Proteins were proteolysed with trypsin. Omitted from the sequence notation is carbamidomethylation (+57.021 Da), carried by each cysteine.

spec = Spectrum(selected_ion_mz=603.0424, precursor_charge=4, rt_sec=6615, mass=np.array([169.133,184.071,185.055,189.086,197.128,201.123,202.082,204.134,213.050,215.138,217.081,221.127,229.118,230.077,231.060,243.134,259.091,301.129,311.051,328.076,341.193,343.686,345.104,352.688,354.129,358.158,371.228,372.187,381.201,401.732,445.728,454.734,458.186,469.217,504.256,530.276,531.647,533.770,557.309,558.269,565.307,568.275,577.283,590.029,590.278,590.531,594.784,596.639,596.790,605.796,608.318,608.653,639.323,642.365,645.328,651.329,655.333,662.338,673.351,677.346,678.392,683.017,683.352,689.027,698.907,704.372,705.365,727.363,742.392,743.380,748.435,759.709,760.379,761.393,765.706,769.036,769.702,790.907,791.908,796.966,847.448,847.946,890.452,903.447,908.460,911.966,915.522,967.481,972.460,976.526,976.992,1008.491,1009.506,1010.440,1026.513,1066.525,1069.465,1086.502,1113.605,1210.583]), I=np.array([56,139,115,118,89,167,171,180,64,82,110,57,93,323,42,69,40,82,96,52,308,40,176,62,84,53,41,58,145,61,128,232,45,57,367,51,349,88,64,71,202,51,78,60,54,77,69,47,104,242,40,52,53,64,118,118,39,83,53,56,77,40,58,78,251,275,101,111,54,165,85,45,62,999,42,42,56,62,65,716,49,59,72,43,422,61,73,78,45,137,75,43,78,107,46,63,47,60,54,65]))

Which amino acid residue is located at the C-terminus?
Lysine (K)

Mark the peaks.
y(2) 204.134, y(3) 341.193, y(4) 504.256, y(6) 704.372, y(6)^2 352.688, y(7) 761.393, y(7)^2 381.201, y(8) 908.460, y(8)^2 454.734, y(9) 1009.506, y(10) 1066.525, y(10)^2 533.770, y(11)^2 577.283, y(12) 1210.583, y(12)^2 605.796, y(13)^2 662.338, y(15)^2 790.907, y(16)^2 847.448, y(16)^3 565.307, y(17)^2 911.966, y(17)^3 608.318, y(18)^3 651.329, y(19)^3 689.027, y(20)^3 727.363, y(21)^3 765.706, b(2) 230.077, b(3) 345.104, b(4) 458.186, b(9) 1086.502, y(6)-H2O^2 343.686, y(7)-H2O 743.380, y(8)-H2O 890.452, y(8)-H2O^2 445.728, y(11)-H2O^2 568.275, y(12)-H2O^2 596.790, y(17)-NH3^2 903.447, y(18)-H2O^2 967.481, b(2)-NH3 213.050, b(3)-NH3 328.076, b(9)-NH3 1069.465, a(2) 202.082, TV internal 201.123, LE-CO internal 215.138, DL internal 229.118, DD internal 231.060, LE internal 243.134, EE internal 259.091, YH internal 301.129, DLE internal 358.158, ELK internal 371.228, y(17)^3 13C 608.653, y(16)^2 13C 847.946

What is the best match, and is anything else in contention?
NDDLEELKELGSGTFGTVYHGK
Conf.: high, 99%

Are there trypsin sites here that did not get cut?
1 (after K8).

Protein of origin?
RAF-like serine/threonine-protein kinase 24 (RAF24, O64768), residues 971 to 992 (other genes whose proteins hold it: 7).

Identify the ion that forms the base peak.
m/z 761.393 is labelled y(7), which refers to the last 7 residues (GTVYHGK), charge 1+.